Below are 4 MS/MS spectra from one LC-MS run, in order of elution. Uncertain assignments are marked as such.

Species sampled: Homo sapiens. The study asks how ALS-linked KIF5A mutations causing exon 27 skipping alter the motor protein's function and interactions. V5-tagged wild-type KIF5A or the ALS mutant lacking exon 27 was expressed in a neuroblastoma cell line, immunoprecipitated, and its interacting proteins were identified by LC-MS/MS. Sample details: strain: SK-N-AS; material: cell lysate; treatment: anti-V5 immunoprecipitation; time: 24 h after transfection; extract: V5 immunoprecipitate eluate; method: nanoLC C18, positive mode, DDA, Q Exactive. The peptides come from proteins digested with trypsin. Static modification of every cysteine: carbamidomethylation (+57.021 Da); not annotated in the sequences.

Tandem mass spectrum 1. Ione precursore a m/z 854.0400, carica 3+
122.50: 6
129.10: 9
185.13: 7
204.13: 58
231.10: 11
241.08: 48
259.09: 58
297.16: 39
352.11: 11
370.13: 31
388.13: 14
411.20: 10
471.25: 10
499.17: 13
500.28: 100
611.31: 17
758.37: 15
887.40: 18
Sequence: ALSQAAVEEEEEEEEEEEPAQGK, 0.90
Calculated monoisotopic mass: 2559.0984 Da | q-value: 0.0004 | Protein: RRP12-like protein (RRP12, Q5JTH9)
Annotated peaks:
122.50: 6 ?
129.10: 9 y1-H2O
185.13: 7 b2
204.13: 58 y2
231.10: 11 internal EE-CO
241.08: 48 internal EE-H2O
259.09: 58 internal EE
297.16: 39 internal PAQ
352.11: 11 ?
370.13: 31 ?
388.13: 14 ?
411.20: 10 ?
471.25: 10 b5
499.17: 13 ?
500.28: 100 y5
611.31: 17 y6-H2O
758.37: 15 y7
887.40: 18 y8

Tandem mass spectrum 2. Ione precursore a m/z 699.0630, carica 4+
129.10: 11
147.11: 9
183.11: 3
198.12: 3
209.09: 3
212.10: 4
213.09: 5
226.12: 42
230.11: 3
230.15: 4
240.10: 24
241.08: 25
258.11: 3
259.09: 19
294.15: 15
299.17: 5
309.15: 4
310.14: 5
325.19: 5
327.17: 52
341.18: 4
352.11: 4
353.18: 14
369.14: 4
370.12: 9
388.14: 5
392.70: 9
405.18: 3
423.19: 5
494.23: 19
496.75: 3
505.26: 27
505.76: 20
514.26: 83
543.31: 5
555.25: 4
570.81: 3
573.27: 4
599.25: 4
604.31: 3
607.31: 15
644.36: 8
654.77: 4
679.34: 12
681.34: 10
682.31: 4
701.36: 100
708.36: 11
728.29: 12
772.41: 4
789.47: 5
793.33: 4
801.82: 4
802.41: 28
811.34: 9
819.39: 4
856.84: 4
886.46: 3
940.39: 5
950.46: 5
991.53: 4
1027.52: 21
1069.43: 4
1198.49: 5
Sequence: QPSKEEEEEEEEEQLNQTLAEM[Oxidation]K, 0.90
Calculated monoisotopic mass: 2792.2182 Da | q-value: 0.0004 | Protein: pre-rRNA 2'-O-ribose RNA methyltransferase FTSJ3 (FTSJ3, Q8IY81)
Annotated peaks:
129.10: 11 y1-H2O
147.11: 9 y1
183.11: 3 ?
198.12: 3 a2
209.09: 3 b2-NH3
212.10: 4 y3^2
213.09: 5 ?
226.12: 42 b2
230.11: 3 ?
230.15: 4 y2-CH4SO
240.10: 24 ?
241.08: 25 ?
258.11: 3 ?
259.09: 19 ?
294.15: 15 y2
299.17: 5 ?
309.15: 4 ?
310.14: 5 ?
325.19: 5 ?
327.17: 52 ?
341.18: 4 ?
352.11: 4 ?
353.18: 14 ?
369.14: 4 ?
370.12: 9 internal EEE-H2O
388.14: 5 internal EEE
392.70: 9 ?
405.18: 3 y3-H2O
423.19: 5 y3
494.23: 19 y4
496.75: 3 ?
505.26: 27 ?
505.76: 20 ?
514.26: 83 ?
543.31: 5 y5-CH4SO
555.25: 4 ?
570.81: 3 ?
573.27: 4 ?
599.25: 4 b10-H2O^2
604.31: 3 ?
607.31: 15 y5
644.36: 8 y6-CH4SO
654.77: 4 ?
679.34: 12 ?
681.34: 10 ?
682.31: 4 b6-NH3
701.36: 100 ?
708.36: 11 y6
728.29: 12 b12-H2O^2
772.41: 4 ?
789.47: 5 ?
793.33: 4 ?
801.82: 4 b13^2
802.41: 28 ?
811.34: 9 b7-NH3
819.39: 4 y7-NH3
856.84: 4 b14-H2O^2
886.46: 3 y8-CH4SO
940.39: 5 b8-NH3
950.46: 5 y8
991.53: 4 ?
1027.52: 21 ?
1069.43: 4 b9-NH3
1198.49: 5 b10-NH3

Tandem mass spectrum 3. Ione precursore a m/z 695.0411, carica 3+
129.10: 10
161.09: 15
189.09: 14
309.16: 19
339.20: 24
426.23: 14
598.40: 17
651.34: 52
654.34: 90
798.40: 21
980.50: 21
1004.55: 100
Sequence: KEDPALPTQVPLQYNELK, 0.60
Annotated peaks:
129.10: 10 y1-H2O
161.09: 15 ?
189.09: 14 ?
309.16: 19 ?
339.20: 24 internal PLQ
426.23: 14 ?
598.40: 17 ?
651.34: 52 ?
654.34: 90 b6
798.40: 21 ?
980.50: 21 b9
1004.55: 100 y8

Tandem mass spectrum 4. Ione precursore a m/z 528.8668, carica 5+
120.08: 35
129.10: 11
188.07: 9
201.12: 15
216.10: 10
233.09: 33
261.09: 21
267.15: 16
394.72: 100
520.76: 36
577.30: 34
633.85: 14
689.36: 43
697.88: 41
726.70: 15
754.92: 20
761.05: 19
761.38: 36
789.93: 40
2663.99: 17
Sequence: MEVSQEDDKALQLLHDIREQSR, 0.90
Calculated monoisotopic mass: 2639.2973 Da | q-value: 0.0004 | Protein: Citron Rho-interacting kinase (CIT, O14578)
Annotated peaks:
120.08: 35 ?
129.10: 11 ?
188.07: 9 ?
201.12: 15 ?
216.10: 10 internal SQ
233.09: 33 a2
261.09: 21 b2
267.15: 16 ?
394.72: 100 y6^2
520.76: 36 y8^2
577.30: 34 y9^2
633.85: 14 y10^2
689.36: 43 y17^3
697.88: 41 y11^2
726.70: 15 ?
754.92: 20 ?
761.05: 19 y19^3
761.38: 36 y19^3 M+1
789.93: 40 y13^2
2663.99: 17 ?